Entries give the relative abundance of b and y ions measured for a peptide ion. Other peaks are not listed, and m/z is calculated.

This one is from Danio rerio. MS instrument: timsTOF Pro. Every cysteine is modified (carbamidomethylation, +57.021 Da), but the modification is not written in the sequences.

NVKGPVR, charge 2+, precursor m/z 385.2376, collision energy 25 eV
(274.19 370) y2,
(371.24 1000) y3,
(399.24 1555) b4,
(428.26 10000) y4,
(556.36 4666) y5,
(655.42 1963) y6

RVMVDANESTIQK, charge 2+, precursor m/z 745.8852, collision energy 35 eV
(256.18 893) b2,
(275.17 9556) y2,
(387.22 3660) b3,
(388.26 3840) y3,
(486.29 10000) b4,
(489.30 3125) y4,
(576.34 4375) y5,
(601.31 7944) b5,
(672.35 4822) b6,
(705.38 2590) y6,
(786.39 893) b7,
(819.42 804) y7,
(890.46 3215) y8,
(915.44 3928) b8,
(1002.47 3303) b9,
(1005.48 1964) y9,
(1103.52 1161) b10,
(1104.55 3303) y10,
(1216.60 893) b11,
(1344.66 1964) b12

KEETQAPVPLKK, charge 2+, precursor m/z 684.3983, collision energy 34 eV
(275.21 3311) y2,
(387.19 4546) b3,
(388.29 2922) y3,
(485.34 9868) y4,
(488.24 3635) b4,
(584.41 1428) y5,
(616.29 3701) b5,
(681.47 4480) y6,
(687.33 10000) b6,
(752.50 2208) y7,
(784.38 649) b7,
(880.56 1299) y8,
(883.45 7856) b8,
(981.61 714) y9,
(1093.59 1493) b10,
(1110.65 1688) y10,
(1221.68 2338) b11,
(1239.69 1428) y11

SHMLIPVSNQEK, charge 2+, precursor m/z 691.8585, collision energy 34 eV
(225.10 833) b2,
(276.16 682) y2,
(356.14 10000) b3,
(404.21 4092) y3,
(469.22 8560) b4,
(518.26 4016) y4,
(582.31 8335) b5,
(605.29 3711) y5,
(704.36 2424) y6,
(778.43 682) b7,
(801.41 7197) y7,
(914.49 5303) y8,
(1027.58 2273) y9,
(1158.62 3711) y10